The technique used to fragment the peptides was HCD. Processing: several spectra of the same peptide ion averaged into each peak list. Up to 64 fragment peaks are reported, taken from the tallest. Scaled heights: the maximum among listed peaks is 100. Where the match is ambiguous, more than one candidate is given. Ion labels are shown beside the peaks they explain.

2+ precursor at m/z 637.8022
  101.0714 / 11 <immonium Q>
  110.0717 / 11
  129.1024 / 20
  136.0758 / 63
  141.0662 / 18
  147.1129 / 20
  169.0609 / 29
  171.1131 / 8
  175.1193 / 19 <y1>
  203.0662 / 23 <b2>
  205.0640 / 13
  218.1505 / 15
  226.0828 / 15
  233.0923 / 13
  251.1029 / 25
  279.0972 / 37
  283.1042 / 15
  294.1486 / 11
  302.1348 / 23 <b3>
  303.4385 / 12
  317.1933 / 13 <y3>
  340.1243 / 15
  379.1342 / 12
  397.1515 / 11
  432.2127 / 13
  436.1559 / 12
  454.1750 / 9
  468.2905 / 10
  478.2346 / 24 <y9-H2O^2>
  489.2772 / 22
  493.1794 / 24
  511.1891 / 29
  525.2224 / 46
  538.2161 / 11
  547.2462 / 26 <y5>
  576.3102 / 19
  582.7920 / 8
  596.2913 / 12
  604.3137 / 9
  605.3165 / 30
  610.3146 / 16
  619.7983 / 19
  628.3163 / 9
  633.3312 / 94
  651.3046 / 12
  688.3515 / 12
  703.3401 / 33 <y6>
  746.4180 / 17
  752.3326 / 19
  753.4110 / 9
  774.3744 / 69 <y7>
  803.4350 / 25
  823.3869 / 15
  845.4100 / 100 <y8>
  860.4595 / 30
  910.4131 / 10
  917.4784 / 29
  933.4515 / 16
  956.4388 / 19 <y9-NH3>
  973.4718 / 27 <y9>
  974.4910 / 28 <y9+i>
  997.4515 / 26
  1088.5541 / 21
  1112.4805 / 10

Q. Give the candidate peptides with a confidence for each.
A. SDVQAAK(+27.99)DDAAR
Probability: 99%

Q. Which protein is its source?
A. Major outer membrane lipoprotein Lpp (lpp, P69776), residues 53 to 64.